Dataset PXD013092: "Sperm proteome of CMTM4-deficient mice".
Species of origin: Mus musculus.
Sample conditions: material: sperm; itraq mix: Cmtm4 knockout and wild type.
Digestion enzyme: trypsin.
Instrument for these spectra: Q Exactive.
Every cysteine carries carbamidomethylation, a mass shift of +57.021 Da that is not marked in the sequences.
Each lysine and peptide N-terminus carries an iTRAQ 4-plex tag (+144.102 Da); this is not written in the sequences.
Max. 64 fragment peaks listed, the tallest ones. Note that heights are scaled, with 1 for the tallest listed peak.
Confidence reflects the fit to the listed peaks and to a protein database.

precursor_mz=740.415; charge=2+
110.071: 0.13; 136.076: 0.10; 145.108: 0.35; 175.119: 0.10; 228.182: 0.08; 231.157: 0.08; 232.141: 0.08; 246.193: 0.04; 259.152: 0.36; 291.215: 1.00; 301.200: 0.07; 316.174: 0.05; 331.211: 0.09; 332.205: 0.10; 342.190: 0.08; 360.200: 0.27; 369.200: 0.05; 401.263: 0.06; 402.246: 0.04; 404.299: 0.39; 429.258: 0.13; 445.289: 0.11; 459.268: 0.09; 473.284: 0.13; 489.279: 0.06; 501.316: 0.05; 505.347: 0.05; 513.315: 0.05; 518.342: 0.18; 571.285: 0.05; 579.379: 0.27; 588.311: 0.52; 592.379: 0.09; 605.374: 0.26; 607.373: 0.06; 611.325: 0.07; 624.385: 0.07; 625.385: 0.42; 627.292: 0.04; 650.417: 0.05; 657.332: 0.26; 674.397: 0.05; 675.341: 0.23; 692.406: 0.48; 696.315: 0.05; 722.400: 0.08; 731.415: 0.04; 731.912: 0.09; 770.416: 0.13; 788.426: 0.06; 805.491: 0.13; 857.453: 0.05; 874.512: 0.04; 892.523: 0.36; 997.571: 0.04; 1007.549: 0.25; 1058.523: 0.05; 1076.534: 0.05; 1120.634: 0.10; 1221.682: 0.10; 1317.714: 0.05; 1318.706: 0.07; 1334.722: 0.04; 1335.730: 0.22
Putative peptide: NTLDSISSNIK, 0.99
Theoretical neutral mass: 1478.8184 Da
Intensity explained: 68%
Backbone bonds with an ion: 10 of 10
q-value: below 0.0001
Order not fixed by the main ion series: none
Matched peaks:
mz,ion
291.22,y1
588.31,b4
692.41,y5
404.30,y2
892.52,y7
259.15,b1
145.11,cleaved tag
360.20,b2
605.37,y4
657.33,b5-H2O
1007.55,y8
675.34,b5
518.34,y3
473.28,b3
770.42,b6-H2O
805.49,y6
445.29,a3
1221.68,y10
1120.63,y9
332.21,a2
231.16,a1
342.19,b2-H2O
788.43,b6
501.32,y3-NH3
674.40,y5-H2O
857.45,b7-H2O
1058.52,b9-H2O
571.29,b4-NH3
1076.53,b9
874.51,y7-H2O
731.42,parent-H2O^2